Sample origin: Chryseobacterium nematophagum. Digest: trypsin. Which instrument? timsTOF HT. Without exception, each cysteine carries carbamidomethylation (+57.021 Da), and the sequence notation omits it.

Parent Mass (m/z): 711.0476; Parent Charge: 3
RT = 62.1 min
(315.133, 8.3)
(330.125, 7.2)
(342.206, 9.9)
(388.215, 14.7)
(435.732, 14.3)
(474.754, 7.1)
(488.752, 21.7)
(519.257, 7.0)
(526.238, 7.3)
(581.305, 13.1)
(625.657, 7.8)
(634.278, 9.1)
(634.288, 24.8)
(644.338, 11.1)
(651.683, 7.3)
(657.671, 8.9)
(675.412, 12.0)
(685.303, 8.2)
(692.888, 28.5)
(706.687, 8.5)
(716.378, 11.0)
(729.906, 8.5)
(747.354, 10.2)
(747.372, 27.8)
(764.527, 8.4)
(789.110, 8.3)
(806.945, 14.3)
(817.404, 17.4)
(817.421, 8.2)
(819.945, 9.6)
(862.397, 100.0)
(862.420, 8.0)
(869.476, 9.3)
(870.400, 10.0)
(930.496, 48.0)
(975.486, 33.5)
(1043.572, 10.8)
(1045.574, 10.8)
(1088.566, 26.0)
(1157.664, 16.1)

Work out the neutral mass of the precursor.
Using (m/z − 1.00728) × 3, the mass is 2130.121 Da.

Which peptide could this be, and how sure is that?
1. LKSEPFDLILLDIDMPGSK - confident, 99%

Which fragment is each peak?
388.215 y4; 519.257 y5; 634.288 y6; 692.888 b12(2+); 747.372 y7; 806.945 b14(2+); 817.404 b7; 862.397 y8; 930.496 b8; 975.486 y9; 1043.572 b9; 1088.566 y10

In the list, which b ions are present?
b7, b8, b9, b12 and b14.

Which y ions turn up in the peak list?
y4, y5, y6, y7, y8, y9 and y10.

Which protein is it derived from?
DNA-binding response regulator (D1631_09445, A0A3M7THJ9), residues 44 to 62 (other genes whose proteins hold it: 1).